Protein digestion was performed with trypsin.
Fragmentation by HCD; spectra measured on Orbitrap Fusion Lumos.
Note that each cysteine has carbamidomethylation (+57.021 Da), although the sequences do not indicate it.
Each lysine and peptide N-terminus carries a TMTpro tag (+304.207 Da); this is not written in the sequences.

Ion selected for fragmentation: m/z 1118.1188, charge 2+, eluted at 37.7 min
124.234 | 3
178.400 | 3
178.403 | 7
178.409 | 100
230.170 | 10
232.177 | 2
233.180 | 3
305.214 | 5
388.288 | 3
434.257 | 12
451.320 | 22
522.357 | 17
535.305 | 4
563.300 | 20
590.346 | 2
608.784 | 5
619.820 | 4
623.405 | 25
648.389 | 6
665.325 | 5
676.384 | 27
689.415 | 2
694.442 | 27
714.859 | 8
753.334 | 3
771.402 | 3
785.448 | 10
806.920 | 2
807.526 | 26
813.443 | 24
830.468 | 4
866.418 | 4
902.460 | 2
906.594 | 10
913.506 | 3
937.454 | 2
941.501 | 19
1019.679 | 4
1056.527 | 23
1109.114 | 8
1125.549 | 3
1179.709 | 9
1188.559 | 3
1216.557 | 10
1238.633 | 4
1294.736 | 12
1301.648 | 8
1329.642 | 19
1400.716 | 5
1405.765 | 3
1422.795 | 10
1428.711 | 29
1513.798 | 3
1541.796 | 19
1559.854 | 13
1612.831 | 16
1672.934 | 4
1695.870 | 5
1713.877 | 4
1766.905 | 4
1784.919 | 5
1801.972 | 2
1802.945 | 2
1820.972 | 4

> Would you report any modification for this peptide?
None.

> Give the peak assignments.
451.320 [y1+ +K], 522.357 [y2+ +A], 623.405 [y3+ +T], 694.442 [y4+ +A], 807.526 [y5+ +L], 906.594 [y6+ +V], 1019.679 [y7+ +L], 1179.709 [y8+ +C], 1294.736 [y9+ +D], 1422.795 [y10+ +Q], 1559.854 [y11+ +H], 1672.934 [y12+ +L], 1801.972 [y13+ +E], 434.257 [b1+ +E], 563.300 [b2+ +E], 676.384 [b3+ +L], 813.443 [b4+ +H], 941.501 [b5+ +Q], 1056.527 [b6+ +D], 1216.557 [b7+ +C], 608.784 [b7++], 1329.642 [b8+ +L], 665.325 [b8++], 1428.711 [b9+ +V], 714.859 [b9++], 1541.796 [b10+ +L], 771.402 [b10++], 1612.831 [b11+ +A], 806.920 [b11++], 1713.877 [b12+ +T], 1784.919 [b13+ +A], 1405.765 [y10-NH3+], 1695.870 [b12-H2O+], 1766.905 [b13-H2O+], 535.305 [a2+], 648.389 [a3+], 785.448 [a4+], 913.506 [a5+], 1188.559 [a7+], 1301.648 [a8+], 1400.716 [a9+], 1513.798 [a10+], 1109.114 [p-H2O++], 305.214 [cleaved tag]

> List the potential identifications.
EELHQDCLVLATAK (prob. 0.99)

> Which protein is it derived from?
Gem-associated protein 5 (GEMIN5, Q8TEQ6), residues 861 to 874.